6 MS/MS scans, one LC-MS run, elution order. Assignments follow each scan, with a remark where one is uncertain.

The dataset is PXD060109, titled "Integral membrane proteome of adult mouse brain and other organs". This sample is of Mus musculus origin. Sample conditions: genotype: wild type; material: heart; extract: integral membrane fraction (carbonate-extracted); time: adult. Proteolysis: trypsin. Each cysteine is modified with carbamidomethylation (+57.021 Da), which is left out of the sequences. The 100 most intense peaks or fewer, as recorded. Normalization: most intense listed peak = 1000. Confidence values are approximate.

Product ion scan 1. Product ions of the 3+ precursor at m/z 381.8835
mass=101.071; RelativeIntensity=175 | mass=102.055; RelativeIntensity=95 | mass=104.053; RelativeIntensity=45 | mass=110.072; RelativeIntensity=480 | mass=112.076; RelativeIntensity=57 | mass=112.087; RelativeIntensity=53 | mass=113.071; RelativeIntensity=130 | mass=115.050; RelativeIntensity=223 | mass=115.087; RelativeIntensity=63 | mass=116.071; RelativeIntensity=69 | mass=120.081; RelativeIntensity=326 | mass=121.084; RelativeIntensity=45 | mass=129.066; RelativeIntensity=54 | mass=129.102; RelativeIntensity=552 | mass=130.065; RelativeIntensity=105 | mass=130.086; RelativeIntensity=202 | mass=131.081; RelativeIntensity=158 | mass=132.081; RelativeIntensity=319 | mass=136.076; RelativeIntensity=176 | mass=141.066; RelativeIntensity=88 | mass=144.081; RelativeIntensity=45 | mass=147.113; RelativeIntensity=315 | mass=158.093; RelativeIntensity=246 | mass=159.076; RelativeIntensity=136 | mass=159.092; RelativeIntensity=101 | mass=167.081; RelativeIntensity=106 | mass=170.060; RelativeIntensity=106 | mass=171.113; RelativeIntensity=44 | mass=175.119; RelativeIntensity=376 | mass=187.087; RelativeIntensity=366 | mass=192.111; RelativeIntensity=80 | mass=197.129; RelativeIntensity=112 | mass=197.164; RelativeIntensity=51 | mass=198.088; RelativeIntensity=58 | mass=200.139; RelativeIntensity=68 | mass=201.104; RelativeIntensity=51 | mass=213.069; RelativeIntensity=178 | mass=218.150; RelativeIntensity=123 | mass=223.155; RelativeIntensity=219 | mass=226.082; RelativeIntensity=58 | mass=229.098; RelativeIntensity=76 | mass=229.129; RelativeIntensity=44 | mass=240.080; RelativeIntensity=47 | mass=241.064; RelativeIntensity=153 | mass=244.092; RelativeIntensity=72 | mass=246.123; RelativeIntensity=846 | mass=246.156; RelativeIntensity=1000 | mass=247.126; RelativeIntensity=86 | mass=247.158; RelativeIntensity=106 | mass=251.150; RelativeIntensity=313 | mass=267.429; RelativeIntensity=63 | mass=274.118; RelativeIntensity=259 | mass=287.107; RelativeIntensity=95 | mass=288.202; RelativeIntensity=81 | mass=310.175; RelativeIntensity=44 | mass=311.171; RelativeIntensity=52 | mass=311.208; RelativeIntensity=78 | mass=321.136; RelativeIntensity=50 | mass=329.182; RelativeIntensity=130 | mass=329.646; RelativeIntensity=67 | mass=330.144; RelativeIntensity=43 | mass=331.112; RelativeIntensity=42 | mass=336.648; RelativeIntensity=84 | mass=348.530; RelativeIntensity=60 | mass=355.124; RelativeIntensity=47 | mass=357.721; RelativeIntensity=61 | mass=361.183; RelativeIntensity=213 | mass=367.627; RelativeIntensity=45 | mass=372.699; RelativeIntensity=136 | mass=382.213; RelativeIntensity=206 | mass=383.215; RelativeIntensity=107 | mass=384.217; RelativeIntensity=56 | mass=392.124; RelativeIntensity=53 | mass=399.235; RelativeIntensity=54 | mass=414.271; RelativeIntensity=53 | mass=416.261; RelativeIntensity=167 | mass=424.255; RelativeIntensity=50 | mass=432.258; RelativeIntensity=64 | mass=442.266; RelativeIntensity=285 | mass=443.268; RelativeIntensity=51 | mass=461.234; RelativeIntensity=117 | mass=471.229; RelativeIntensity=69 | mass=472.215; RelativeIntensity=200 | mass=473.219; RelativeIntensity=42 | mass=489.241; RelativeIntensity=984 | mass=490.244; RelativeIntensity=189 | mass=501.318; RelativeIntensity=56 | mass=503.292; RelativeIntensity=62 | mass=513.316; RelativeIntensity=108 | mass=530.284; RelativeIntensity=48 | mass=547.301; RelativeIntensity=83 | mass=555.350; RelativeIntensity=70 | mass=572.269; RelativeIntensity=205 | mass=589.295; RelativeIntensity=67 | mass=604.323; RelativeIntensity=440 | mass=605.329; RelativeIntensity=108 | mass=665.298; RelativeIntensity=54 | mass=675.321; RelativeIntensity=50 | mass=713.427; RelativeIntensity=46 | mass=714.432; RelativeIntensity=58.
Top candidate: KAELLQNEAK
Posterior probability: 0.90
Runners-up: n/a
Modifications: none; Backbone bonds with an ion: 7 of 9; Observed mass: 1142.629 Da
Fragment assignments: 129.102 (y1-H2O), 147.113 (y1), 442.266 (b4), 572.269 (y5-NH3), 130.086 (y1-NH3), 101.071 (Imm-Q), 329.182 (b3), 218.150 (y2), 461.234 (y4), 102.055 (Imm-E), 555.350 (b5), 200.139 (b2), 589.295 (y5), 414.271 (a4), 311.171 (b3-H2O), 443.268 (b4 M+1), 424.255 (b4-H2O)

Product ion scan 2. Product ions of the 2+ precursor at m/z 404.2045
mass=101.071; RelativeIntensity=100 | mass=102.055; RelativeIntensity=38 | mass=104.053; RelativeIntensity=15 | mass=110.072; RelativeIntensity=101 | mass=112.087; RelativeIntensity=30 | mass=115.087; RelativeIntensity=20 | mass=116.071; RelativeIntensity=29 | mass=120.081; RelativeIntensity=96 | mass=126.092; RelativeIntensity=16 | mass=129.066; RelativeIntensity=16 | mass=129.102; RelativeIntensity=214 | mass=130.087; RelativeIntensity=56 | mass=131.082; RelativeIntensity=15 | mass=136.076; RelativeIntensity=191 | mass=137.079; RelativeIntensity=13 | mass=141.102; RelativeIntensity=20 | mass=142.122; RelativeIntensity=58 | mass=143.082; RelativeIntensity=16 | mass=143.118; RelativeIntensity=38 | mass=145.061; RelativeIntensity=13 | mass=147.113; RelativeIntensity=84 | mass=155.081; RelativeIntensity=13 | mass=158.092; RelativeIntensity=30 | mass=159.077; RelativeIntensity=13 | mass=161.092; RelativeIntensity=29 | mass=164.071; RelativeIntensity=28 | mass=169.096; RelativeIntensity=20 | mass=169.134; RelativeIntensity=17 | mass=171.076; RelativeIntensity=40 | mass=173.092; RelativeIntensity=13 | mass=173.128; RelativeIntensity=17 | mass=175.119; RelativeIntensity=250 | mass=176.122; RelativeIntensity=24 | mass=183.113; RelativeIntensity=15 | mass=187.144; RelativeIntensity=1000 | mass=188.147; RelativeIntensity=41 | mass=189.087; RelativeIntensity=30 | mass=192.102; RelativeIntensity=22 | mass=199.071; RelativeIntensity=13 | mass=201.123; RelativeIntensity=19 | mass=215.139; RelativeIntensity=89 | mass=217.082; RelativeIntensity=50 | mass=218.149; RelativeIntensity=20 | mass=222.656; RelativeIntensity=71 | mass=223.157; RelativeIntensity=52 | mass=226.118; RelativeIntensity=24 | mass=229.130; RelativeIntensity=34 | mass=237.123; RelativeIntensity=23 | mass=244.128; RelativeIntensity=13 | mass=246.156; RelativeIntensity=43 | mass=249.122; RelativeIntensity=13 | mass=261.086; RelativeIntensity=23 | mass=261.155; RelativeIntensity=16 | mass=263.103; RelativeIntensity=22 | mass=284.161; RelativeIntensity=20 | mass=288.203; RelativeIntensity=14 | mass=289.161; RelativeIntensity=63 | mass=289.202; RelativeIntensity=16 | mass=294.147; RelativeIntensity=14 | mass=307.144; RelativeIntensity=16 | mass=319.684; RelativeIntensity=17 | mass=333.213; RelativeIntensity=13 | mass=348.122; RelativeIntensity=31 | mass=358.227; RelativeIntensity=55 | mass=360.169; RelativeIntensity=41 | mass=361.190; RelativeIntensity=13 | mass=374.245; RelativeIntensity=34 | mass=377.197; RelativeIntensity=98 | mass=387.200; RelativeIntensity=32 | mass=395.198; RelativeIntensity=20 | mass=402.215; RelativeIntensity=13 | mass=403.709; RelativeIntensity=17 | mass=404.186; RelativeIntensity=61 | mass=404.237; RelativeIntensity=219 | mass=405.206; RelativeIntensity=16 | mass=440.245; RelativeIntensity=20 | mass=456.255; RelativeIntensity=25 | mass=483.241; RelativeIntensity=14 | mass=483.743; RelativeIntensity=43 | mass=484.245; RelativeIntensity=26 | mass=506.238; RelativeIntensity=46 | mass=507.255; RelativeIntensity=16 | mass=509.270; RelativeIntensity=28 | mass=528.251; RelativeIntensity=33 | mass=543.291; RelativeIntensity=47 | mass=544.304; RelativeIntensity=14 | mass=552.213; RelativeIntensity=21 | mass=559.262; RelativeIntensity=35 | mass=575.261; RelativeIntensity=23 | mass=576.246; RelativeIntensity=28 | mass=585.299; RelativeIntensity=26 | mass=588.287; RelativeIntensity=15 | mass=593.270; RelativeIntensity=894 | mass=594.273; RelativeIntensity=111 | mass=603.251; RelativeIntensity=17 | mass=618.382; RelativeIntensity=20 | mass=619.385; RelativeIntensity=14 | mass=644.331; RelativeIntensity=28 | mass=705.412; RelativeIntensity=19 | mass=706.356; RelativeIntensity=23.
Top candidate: TISEMAR
Posterior probability: 0.99
Runners-up: n/a
Modifications: none; Backbone bonds with an ion: 6 of 6; Observed mass: 806.394 Da
Fragment assignments: 187.144 (a2), 593.270 (y5), 175.119 (y1), 594.273 (y5 M+1), 377.197 (y3), 215.139 (b2), 217.082 (internal-SE), 506.238 (y4), 246.156 (y2), 360.169 (y3-NH3), 188.147 (a2 M+1), 102.055 (Imm-E), 229.130 (y2-NH3), 348.122 (internal-SEM), 158.092 (y1-NH3), 189.087 (internal-SE-CO), 112.087 (Imm-R-NH3), 576.246 (y5-NH3), 176.122 (y1 M+1), 575.261 (y5-H2O), 706.356 (y6), 395.198 (precursor-H2O++), 284.161 (b3-H2O), 201.123 (internal-IS), 173.128 (internal-IS-CO), 183.113 (internal-IS-H2O), 104.053 (Imm-M), 199.071 (internal-SE-H2O)

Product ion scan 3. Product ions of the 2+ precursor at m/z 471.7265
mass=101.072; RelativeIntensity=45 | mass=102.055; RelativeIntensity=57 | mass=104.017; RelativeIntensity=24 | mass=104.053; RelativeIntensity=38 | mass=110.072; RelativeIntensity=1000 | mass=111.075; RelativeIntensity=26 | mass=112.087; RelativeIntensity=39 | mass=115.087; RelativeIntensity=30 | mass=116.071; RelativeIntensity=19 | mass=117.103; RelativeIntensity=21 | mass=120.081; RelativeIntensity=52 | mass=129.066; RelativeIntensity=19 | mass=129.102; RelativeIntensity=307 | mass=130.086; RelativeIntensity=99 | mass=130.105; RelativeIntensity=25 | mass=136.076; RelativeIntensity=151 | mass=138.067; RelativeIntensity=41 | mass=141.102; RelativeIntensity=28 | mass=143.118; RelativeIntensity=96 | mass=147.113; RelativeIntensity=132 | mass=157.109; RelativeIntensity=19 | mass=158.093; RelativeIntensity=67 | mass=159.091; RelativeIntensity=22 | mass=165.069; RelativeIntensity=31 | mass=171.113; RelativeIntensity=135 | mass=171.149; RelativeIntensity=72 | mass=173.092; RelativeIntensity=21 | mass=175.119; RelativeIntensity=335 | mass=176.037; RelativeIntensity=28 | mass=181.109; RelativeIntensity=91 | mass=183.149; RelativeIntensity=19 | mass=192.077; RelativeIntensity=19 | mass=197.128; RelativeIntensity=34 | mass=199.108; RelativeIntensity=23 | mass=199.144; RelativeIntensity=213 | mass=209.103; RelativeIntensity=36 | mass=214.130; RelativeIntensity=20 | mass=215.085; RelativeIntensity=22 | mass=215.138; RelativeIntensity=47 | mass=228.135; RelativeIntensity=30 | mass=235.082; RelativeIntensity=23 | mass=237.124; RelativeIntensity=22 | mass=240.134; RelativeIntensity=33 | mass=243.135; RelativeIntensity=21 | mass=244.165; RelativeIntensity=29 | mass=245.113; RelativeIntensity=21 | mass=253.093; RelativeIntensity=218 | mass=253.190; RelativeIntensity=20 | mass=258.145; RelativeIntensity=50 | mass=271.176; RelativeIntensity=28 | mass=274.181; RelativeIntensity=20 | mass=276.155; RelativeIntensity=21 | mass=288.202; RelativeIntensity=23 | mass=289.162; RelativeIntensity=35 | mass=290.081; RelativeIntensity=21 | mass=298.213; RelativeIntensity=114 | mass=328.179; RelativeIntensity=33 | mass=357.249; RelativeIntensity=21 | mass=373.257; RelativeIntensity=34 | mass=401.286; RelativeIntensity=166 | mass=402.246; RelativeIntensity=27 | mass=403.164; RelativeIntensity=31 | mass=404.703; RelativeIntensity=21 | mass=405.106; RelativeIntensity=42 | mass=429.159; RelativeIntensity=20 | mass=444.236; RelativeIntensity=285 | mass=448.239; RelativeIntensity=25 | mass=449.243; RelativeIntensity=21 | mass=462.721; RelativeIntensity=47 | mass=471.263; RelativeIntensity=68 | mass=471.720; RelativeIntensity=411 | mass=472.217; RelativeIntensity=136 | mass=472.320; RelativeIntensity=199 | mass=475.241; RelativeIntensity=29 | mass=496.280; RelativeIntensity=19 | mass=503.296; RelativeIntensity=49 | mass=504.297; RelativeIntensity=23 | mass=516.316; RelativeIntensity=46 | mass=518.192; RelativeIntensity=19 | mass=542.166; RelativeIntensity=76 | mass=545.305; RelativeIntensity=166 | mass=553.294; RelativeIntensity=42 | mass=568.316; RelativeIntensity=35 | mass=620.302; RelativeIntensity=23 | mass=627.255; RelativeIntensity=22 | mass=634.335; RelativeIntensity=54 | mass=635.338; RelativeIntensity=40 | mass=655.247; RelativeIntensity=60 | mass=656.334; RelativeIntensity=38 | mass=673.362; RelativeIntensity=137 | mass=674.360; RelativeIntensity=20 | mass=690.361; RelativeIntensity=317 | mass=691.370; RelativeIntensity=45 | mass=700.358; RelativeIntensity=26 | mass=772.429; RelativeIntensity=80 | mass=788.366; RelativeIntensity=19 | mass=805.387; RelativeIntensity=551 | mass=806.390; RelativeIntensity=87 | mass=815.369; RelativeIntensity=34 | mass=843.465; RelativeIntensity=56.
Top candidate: none found
Observed mass: 941.438 Da

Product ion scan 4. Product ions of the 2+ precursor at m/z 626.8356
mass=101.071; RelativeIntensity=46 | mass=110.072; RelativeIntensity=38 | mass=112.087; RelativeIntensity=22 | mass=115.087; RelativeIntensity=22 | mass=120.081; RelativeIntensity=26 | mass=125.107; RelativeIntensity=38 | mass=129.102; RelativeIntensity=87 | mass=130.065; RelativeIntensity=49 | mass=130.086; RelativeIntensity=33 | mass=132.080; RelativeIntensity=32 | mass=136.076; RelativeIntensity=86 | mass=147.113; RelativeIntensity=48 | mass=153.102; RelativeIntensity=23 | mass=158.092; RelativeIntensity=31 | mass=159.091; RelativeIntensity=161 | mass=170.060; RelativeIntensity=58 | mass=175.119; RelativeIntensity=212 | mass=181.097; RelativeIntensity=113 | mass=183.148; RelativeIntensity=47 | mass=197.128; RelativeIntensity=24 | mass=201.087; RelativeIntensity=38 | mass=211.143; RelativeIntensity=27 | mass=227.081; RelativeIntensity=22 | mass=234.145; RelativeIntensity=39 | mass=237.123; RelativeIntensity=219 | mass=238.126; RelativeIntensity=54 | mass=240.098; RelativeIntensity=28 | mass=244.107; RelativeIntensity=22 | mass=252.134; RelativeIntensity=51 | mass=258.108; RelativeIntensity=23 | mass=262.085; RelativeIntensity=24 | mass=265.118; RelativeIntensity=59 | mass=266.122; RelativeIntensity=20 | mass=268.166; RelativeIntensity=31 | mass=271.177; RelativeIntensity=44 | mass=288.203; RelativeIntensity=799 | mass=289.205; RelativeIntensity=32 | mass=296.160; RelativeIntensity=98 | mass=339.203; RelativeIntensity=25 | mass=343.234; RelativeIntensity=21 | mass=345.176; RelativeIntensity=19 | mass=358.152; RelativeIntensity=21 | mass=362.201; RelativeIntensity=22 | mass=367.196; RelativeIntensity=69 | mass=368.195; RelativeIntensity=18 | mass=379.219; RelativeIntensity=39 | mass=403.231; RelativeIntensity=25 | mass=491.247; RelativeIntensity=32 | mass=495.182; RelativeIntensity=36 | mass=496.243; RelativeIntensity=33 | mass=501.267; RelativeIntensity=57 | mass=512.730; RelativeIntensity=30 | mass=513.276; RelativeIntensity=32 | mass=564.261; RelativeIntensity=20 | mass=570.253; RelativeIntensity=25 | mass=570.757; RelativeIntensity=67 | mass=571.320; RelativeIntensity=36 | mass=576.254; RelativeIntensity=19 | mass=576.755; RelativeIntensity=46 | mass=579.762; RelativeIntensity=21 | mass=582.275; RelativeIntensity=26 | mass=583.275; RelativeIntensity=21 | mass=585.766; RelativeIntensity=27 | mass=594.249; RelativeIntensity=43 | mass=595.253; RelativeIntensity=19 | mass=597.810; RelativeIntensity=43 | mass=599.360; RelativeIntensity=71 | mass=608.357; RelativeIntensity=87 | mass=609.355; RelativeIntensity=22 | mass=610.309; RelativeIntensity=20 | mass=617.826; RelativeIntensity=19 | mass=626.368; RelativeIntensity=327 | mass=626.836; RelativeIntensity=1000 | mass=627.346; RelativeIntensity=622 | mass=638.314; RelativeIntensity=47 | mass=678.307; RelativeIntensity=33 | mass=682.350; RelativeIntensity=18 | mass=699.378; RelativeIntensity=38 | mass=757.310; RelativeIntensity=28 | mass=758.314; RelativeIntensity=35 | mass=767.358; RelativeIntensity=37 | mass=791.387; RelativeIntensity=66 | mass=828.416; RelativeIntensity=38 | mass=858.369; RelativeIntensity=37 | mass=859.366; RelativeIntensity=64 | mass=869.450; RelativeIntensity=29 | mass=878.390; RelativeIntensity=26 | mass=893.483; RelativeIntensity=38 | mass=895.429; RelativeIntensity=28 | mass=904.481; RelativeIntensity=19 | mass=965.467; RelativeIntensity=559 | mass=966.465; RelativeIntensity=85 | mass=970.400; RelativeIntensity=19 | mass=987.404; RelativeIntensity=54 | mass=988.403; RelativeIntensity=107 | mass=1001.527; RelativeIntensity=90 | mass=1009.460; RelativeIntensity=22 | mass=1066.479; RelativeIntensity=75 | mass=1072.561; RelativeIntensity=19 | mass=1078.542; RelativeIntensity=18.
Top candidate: no peptide assigned
Observed mass: 1251.657 Da

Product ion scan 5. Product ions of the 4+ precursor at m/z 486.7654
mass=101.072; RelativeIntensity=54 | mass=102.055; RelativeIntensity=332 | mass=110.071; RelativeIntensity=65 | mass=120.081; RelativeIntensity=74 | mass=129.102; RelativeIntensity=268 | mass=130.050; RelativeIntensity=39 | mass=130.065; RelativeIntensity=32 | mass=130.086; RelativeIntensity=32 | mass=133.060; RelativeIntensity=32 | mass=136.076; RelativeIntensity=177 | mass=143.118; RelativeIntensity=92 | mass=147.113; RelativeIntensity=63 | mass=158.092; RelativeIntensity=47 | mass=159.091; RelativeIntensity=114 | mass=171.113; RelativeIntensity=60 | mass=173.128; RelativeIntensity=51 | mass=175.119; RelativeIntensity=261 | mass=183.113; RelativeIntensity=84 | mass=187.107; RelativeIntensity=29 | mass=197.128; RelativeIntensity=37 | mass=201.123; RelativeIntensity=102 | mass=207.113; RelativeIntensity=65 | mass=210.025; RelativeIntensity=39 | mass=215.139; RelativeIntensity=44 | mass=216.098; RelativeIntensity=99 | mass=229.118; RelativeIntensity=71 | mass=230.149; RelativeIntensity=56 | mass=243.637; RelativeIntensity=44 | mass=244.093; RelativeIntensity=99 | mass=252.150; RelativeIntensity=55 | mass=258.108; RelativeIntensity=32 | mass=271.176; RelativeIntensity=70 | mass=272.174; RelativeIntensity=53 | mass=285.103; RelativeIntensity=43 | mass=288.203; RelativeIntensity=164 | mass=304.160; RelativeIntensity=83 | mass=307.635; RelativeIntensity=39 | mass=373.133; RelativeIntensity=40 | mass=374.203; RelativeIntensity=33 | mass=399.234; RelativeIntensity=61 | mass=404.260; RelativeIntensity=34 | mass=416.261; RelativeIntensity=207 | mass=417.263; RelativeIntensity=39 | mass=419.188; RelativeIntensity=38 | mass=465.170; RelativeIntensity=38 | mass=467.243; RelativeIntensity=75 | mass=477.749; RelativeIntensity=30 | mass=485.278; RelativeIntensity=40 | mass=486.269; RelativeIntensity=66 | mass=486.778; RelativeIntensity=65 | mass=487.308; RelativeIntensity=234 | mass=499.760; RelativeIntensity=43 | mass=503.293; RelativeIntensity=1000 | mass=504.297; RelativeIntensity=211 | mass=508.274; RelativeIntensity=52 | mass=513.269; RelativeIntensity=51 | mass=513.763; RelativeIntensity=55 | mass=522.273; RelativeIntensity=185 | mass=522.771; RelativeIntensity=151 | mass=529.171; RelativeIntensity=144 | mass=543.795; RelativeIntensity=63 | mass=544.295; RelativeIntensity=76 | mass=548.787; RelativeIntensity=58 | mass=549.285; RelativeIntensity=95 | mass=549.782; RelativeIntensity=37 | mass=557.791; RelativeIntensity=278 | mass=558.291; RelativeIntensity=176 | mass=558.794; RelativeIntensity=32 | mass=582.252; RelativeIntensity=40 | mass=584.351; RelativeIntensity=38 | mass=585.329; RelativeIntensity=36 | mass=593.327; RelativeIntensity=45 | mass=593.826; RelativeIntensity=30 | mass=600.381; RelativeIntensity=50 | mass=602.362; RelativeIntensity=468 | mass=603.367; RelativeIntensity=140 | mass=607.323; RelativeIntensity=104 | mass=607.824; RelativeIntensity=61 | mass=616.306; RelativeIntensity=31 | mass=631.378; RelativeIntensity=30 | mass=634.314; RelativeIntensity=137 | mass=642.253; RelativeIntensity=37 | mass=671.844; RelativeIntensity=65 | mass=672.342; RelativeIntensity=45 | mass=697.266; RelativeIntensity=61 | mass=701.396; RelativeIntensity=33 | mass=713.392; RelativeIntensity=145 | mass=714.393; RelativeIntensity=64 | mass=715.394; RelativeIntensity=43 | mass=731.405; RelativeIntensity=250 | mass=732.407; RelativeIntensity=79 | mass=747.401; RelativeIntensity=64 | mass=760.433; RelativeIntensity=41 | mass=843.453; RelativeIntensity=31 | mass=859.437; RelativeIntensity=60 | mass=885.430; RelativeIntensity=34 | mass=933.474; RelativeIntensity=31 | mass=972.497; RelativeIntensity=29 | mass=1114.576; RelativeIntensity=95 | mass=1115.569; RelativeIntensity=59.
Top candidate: TKKEIDQEAAVEVSQLR
Posterior probability: 0.98
Runners-up: n/a
Modifications: none; Backbone bonds with an ion: 11 of 16; Observed mass: 1943.032 Da
Fragment assignments: 503.293 (y4), 602.362 (y5), 102.055 (Imm-E), 557.791 (b10++), 175.119 (y1), 731.405 (y6), 504.297 (y4 M+1), 416.261 (y3), 522.273 (b9++), 558.291 (b10++ M+1), 288.203 (y2), 522.771 (b9++ M+1), 713.392 (y6-H2O), 603.367 (y5 M+1), 607.323 (b11++), 201.123 (internal-ID-CO), 216.098 (internal-SQ), 244.093 (internal-DQ), 1114.576 (b10), 732.407 (y6 M+1), 229.118 (internal-ID), 271.176 (y2-NH3), 671.844 (b12++), 714.393 (y6-H2O M+1), 607.824 (b11++ M+1), 399.234 (y3-NH3), 171.113 (b3-NH3++), 548.787 (b10-H2O++), 230.149 (b2), 252.150 (y4++), 513.763 (b9-NH3++), 101.072 (Imm-Q), 513.269 (b9-H2O++), 158.092 (y1-NH3), 672.342 (b12++ M+1), 243.637 (y4-NH3++), 715.394 (y6-H2O M+2), 373.133 (internal-DQE), 417.263 (y3 M+1), 584.351 (y5-H2O), 585.329 (y5-NH3), 558.794 (b10++ M+2), 258.108 (internal-QE), 843.453 (b7), 477.749 (b8-H2O++), 972.497 (b8), 187.107 (internal-VS)

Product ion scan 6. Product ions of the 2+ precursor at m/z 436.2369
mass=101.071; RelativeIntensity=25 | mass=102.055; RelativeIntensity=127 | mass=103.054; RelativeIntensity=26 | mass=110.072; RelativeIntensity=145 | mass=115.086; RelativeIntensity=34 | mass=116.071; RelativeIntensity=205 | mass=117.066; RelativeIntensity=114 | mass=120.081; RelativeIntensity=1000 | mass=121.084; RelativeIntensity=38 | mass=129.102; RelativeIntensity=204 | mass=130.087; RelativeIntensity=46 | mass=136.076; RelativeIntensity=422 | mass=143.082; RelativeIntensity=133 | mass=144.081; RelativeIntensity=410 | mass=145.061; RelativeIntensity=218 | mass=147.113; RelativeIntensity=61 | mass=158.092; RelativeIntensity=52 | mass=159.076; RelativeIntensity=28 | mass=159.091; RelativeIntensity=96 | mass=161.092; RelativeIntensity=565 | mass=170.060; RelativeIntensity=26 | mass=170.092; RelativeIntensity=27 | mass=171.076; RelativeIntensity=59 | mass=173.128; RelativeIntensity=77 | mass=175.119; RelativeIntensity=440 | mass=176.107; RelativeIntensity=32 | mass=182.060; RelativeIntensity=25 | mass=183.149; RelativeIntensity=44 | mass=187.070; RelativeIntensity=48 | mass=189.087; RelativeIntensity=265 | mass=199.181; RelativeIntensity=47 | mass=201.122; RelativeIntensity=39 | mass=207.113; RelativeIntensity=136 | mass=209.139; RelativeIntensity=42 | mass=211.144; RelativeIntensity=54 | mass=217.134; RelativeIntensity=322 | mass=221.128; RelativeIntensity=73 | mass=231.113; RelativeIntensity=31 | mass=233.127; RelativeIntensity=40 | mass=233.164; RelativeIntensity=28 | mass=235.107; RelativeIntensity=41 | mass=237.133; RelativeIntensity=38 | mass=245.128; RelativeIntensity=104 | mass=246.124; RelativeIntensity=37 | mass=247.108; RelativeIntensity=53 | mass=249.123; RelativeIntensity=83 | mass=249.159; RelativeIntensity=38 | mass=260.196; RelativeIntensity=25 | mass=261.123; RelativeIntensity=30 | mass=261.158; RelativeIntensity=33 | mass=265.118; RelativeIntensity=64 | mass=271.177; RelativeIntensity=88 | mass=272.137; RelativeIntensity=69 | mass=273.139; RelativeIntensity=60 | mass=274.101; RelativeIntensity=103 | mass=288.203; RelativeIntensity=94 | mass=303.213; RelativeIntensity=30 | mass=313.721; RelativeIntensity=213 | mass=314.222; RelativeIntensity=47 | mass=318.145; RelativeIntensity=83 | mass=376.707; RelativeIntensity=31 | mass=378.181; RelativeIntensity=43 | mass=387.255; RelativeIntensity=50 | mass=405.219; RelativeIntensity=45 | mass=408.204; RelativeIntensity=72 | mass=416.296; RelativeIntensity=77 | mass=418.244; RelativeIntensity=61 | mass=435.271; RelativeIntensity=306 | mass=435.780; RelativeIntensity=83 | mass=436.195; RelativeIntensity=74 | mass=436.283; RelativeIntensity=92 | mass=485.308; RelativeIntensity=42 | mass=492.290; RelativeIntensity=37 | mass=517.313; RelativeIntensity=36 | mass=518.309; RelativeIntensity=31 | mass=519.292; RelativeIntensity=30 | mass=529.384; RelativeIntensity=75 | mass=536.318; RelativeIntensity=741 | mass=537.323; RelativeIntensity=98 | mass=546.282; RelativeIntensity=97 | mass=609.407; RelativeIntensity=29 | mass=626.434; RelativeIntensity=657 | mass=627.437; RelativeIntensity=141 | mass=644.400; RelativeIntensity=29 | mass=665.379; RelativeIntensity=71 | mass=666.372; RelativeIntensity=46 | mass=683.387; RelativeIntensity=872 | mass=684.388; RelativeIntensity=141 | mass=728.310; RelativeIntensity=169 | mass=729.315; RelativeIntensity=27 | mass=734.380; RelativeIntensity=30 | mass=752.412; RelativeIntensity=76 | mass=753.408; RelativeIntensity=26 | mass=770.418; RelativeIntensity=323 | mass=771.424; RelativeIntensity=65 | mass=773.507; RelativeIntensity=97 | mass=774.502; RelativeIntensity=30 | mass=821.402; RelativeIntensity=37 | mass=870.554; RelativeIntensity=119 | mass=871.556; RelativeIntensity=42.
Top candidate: TSFTFLR
Posterior probability: 0.85
Runners-up: n/a
Modifications: none; Backbone bonds with an ion: 5 of 6; Observed mass: 870.459 Da
Fragment assignments: 120.081 (Imm-F), 683.387 (y5), 536.318 (y4), 161.092 (a2), 175.119 (y1), 770.418 (y6), 189.087 (b2), 684.388 (y5 M+1), 207.113 (internal-SF-CO), 537.323 (y4 M+1), 288.203 (y2), 271.177 (y2-NH3), 249.123 (internal-FT), 318.145 (b3-H2O), 752.412 (y6-H2O), 221.128 (internal-FT-CO), 665.379 (y5-H2O), 771.424 (y6 M+1), 418.244 (y3-NH3), 171.076 (b2-H2O), 158.092 (y1-NH3), 235.107 (internal-SF), 121.084 (Imm-F M+1), 261.158 (internal-FL), 376.707 (y6-H2O++), 231.113 (internal-FT-H2O), 518.309 (y4-H2O), 519.292 (y4-NH3), 233.164 (internal-FL-CO)